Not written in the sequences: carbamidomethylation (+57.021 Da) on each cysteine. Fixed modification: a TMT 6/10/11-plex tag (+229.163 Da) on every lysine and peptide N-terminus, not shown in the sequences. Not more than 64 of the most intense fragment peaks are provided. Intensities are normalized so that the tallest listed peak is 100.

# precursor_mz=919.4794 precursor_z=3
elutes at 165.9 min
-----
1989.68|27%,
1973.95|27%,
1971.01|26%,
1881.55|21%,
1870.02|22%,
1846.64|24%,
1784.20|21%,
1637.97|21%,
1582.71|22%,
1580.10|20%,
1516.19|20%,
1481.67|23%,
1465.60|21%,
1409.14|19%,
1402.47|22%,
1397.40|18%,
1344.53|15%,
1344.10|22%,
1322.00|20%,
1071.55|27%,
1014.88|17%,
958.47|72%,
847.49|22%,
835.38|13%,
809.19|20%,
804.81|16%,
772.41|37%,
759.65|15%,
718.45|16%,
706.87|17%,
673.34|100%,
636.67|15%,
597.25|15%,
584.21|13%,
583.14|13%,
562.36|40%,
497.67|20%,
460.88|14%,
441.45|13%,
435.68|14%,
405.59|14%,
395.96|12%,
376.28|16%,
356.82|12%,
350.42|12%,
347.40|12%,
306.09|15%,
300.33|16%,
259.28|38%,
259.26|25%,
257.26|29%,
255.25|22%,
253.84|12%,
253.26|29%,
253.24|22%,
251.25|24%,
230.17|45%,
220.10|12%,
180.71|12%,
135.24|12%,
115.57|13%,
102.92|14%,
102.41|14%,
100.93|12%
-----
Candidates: {"DVNDVEGILNQPDGVDEGVWK": 0.90}
Modifications: only the fixed ones | Backbone bonds with an ion: 8 of 20 | Protein's organism: Mytilus galloprovincialis
Peak identities: {"376.28": "y1", "562.36": "y2", "718.45": "y4", "847.49": "y5", "673.34": "b4", "772.41": "b5", "958.47": "b7", "1071.55": "b8", "230.17": "cleaved tag"}

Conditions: Derived from Mytilus galloprovincialis. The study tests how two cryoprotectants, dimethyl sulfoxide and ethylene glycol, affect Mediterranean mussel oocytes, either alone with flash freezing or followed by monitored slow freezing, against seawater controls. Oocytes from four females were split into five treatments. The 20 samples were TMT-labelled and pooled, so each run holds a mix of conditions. Experimental condition: material: oocytes; multiplexed conditions: seawater control, DMSO 1.5 M, ethylene glycol 1.5 M, each cryoprotectant with flash freezing or monitored slow freezing; fraction: 3. Proteolysis: trypsin. The instrument in this experiment was LTQ Orbitrap Elite.